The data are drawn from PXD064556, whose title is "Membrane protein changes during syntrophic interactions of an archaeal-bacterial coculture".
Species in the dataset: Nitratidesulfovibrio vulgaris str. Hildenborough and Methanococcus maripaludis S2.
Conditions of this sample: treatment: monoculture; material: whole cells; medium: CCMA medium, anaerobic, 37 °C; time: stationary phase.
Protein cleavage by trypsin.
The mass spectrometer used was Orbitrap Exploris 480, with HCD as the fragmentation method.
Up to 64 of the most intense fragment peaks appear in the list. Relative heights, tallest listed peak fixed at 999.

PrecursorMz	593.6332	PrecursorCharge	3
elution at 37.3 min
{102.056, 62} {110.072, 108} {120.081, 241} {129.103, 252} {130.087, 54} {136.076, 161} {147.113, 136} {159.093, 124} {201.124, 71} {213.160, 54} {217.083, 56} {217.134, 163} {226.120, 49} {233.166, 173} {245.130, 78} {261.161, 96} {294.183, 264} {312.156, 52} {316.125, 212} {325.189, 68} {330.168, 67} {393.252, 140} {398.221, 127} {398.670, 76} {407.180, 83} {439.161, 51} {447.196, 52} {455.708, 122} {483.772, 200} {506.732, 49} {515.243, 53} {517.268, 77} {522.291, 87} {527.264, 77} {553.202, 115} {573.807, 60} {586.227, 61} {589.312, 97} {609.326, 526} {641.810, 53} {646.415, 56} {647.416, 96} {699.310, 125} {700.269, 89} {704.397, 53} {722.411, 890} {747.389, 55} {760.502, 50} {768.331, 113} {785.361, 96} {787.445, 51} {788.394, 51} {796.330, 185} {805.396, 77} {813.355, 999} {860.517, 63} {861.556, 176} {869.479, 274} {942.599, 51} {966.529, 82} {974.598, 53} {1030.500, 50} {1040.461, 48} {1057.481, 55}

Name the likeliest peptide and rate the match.
IFHEGDNPFLSEVFK (confidence 99%)

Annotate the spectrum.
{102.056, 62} [immonium E] {110.072, 108} [immonium H] {120.081, 241} [immonium F] {129.103, 252} [y1-H2O] {130.087, 54} [y1-NH3] {136.076, 161} [?] {147.113, 136} [y1] {159.093, 124} [?] {201.124, 71} [int LS] {213.160, 54} [?] {217.083, 56} [int SE] {217.134, 163} [int PF-CO] {226.120, 49} [?] {233.166, 173} [a2] {245.130, 78} [int PF] {261.161, 96} [b2] {294.183, 264} [y2] {312.156, 52} [int LSE-H2O] {316.125, 212} [?] {325.189, 68} [?] {330.168, 67} [int LSE] {393.252, 140} [y3] {398.221, 127} [b3] {398.670, 76} [b7-NH3++] {407.180, 83} [b7++] {439.161, 51} [int HEGD] {447.196, 52} [b8-NH3++] {455.708, 122} [b8++] {483.772, 200} [y8++] {506.732, 49} [?] {515.243, 53} [?] {517.268, 77} [?] {522.291, 87} [y4] {527.264, 77} [b4] {553.202, 115} [?] {573.807, 60} [?] {586.227, 61} [?] {589.312, 97} [?] {609.326, 526} [y5] {641.810, 53} [?] {646.415, 56} [?] {647.416, 96} [?] {699.310, 125} [b6] {700.269, 89} [?] {704.397, 53} [y6-H2O] {722.411, 890} [y6] {747.389, 55} [?] {760.502, 50} [?] {768.331, 113} [?] {785.361, 96} [a7] {787.445, 51} [?] {788.394, 51} [?] {796.330, 185} [b7-NH3] {805.396, 77} [?] {813.355, 999} [b7] {860.517, 63} [?] {861.556, 176} [?] {869.479, 274} [y7] {942.599, 51} [?] {966.529, 82} [y8] {974.598, 53} [?] {1030.500, 50} [?] {1040.461, 48} [?] {1057.481, 55} [b9]

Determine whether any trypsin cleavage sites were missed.
It has none.

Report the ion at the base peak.
m/z 813.355 = b7; the first 7 residues (IFHEGDN), charge 1+.